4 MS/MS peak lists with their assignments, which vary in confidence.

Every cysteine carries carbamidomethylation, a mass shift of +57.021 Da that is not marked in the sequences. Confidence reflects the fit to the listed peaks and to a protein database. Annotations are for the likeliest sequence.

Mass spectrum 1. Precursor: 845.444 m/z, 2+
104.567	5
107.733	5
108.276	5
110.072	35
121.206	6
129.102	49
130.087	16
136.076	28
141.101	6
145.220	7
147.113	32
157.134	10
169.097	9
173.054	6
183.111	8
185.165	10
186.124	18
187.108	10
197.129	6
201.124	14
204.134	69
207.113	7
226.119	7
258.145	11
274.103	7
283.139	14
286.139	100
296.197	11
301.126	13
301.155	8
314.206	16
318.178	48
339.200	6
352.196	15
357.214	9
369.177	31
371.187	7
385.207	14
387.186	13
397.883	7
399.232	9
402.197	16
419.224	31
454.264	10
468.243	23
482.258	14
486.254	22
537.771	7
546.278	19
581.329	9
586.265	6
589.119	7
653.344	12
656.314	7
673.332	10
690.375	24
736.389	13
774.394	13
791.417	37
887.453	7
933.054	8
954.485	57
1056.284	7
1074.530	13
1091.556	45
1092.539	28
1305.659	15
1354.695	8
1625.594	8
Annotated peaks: -
Call: no reliable match

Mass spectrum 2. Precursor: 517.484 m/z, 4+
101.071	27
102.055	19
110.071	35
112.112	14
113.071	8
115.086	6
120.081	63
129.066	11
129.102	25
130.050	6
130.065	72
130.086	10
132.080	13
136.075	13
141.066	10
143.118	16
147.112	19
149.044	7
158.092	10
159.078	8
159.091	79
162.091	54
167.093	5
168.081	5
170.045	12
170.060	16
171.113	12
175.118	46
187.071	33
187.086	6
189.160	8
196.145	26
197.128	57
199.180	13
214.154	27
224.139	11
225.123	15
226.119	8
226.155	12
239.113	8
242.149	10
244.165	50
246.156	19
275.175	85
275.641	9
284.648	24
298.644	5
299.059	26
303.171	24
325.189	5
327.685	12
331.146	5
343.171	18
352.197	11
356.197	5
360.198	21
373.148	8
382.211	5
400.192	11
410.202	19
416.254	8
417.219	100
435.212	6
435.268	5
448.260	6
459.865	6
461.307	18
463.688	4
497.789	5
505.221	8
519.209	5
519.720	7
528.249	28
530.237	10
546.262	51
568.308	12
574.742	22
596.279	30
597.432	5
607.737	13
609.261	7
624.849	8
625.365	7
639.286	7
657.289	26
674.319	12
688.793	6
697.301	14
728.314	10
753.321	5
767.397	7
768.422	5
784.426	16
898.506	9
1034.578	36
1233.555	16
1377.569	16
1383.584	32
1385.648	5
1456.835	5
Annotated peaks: -
Call: unidentified

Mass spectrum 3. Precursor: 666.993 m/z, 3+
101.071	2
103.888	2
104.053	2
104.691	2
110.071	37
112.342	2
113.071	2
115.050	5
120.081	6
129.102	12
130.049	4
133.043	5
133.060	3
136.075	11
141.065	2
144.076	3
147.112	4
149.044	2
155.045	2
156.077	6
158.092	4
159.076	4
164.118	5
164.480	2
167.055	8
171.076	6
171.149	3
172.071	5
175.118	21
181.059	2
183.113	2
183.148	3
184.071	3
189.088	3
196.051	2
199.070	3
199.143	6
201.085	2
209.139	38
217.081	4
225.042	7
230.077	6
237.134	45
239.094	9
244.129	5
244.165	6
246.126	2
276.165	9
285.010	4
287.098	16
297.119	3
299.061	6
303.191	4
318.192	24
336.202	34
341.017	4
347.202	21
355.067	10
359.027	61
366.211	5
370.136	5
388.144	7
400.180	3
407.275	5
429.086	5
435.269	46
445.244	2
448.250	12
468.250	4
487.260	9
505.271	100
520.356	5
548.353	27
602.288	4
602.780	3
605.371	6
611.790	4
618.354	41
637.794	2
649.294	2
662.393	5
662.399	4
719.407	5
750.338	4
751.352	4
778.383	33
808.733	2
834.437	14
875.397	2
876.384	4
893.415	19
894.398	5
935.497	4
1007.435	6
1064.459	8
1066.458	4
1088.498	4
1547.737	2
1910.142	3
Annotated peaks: -
Call: no confident match

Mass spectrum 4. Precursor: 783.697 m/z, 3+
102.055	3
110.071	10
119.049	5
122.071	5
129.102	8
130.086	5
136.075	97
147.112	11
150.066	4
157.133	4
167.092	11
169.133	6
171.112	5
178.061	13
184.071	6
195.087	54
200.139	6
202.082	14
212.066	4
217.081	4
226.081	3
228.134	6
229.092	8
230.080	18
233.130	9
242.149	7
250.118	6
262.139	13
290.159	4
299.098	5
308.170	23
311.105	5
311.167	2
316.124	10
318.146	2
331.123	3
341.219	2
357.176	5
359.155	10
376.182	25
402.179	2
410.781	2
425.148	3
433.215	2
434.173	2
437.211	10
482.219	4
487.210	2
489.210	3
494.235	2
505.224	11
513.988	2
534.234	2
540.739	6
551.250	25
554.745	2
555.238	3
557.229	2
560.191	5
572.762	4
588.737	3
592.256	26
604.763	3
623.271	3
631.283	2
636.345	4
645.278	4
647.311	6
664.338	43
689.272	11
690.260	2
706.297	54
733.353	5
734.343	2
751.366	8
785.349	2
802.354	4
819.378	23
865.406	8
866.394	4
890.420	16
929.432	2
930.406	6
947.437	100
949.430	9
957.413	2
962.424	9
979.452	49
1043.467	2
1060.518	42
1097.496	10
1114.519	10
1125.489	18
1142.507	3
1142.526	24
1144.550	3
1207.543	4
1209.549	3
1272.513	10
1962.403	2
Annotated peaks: -
Call: unidentified

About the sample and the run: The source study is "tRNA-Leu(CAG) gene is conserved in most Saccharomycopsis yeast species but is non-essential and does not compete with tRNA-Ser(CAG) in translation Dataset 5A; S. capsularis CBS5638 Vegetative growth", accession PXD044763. Species of origin: Saccharomycopsis capsularis. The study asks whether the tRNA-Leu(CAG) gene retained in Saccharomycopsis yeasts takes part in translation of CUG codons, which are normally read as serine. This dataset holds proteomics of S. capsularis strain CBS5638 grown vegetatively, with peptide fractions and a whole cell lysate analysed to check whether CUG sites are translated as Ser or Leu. Enzymatic digestion was performed using trypsin. The measurements were made on Q Exactive. Fragments with a clear isotope pattern were recalculated as singly charged ions.